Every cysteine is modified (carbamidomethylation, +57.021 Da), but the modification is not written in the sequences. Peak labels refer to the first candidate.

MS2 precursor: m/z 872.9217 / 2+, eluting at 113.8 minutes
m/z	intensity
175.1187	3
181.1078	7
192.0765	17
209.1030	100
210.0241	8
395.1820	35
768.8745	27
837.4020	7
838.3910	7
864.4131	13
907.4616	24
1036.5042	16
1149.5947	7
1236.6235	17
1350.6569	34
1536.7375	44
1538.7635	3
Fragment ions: y1 +R (175.1187), y8 (907.4616), y9 +E (1036.5042), y10 +L (1149.5947), y11 +S (1236.6235), y12 +N (1350.6569), y13 +W (1536.7375), y13^2 (768.8745), y14^2 +H (837.4020), b2 +AH (209.1030), b3 +W (395.1820), b7 (838.3910), a2 (181.1078), precursor-17^2 (864.4131)
Ranking: {"AHWNSLEGAEKEAFR": "almost certain"}
Modified residues: none | Chemical formula: C77H113N23O24 | Precursor error: -2.3 ppm | Protein: dTDP-glucose 4,6-dehydratase (rffG, Q88LZ1) | Position in protein: 112-126 | Taxon: Pseudomonas putida | Stretches of unproven order: G8-F14

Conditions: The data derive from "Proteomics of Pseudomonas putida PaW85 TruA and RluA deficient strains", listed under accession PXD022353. The sample was obtained from Pseudomonas putida KT2440. Sample details: strain: PaW85 (KT2440 isogenic); material: whole cells; genotype: wild type; medium: M9 glucose + casamino acids; time: mid-log phase. Digestion: trypsin. Instrument used: LTQ Orbitrap XL.